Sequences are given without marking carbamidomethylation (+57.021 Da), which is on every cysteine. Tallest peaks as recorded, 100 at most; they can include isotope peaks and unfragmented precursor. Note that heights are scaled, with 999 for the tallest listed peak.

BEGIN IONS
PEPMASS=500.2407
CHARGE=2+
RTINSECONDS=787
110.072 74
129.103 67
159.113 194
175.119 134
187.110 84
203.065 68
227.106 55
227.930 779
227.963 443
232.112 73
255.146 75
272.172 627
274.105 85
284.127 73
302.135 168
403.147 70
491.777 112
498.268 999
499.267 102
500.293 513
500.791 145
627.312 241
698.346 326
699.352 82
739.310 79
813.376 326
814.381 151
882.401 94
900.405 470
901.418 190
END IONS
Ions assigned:
175.119,y1 +R
272.172,y2 +P
498.268,y4 +PE
627.312,y5 +E
698.346,y6 +A
813.376,y7 +N[+0.9840]
900.405,y8 +S
187.110,b2 +VS
302.135,b3 +N[+0.9840]
255.146,y2-NH3
882.401,y8-H2O
284.127,b3-H2O
159.113,a2
203.065,internal SN[+0.9840]
274.105,internal SN[+0.9840]A
403.147,internal SN[+0.9840]AE
499.267,y4+i
699.352,y6+i
814.381,y7+i
Match: VSN[+0.9840]AEPEPR
Estimated probability: 0.99
Could also be: none
Mods: deamidation on N3 | Formula: C41H66N12O17 | Calculated monoisotopic mass: 998.4669 Da | Matched intensity: 63% | Bonds covered: 7 of 8 | Protein: Septin-8 (Septin8, Q8CHH9) | Protein positions: 9-17 | Species: Mus musculus | Measured neutral mass: 998.467 Da | Order not shown by the fragments: P6-E7

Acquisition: The study covers Mus musculus and Heterocephalus glaber. Conditions of this sample: extract: in-gel tryptic digest. Digestion of the proteins employed trypsin. Fragmentation by HCD; spectra measured on Orbitrap Exploris 480.